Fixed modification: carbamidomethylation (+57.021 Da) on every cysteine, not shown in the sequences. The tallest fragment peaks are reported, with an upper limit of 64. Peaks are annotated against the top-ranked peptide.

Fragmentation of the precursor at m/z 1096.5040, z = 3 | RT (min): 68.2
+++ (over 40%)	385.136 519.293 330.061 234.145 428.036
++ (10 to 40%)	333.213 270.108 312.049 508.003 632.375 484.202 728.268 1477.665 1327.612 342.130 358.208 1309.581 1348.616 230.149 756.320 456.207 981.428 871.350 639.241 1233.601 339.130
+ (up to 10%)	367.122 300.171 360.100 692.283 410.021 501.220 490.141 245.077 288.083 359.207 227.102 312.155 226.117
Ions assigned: {"y2": 234.145, "y3": 333.213, "y4": 519.293, "y5": 632.375, "y10": 1233.601, "y11": 1348.616, "y12": 1477.665, "b2": 230.149, "b3": 358.208, "b11": 1327.612, "internal-PGD": 270.108, "internal-DVP": 312.155, "internal-PED": 342.130, "internal-DED": 360.100, "internal-PEDWLD": 756.320}
Interpretation: TKQPEDWLDDVPGDNVEDEDDEIIWVSK isolated at M+1
ID confidence: favoured
Also possible: TKQPEDWLDDVPGDDVEDEDDEIIWVSK - outside chance
Neutral mass: 3286.490 Da (M+1 peak)

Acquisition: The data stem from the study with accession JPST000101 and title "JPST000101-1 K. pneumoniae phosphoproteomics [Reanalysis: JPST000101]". This one is from Klebsiella pneumoniae. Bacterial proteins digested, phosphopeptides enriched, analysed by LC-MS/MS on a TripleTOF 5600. Experimental condition: extract: phosphopeptide enrichment. Peptides were generated by digestion with trypsin. The mass spectrometer used for acquisition was TripleTOF 5600.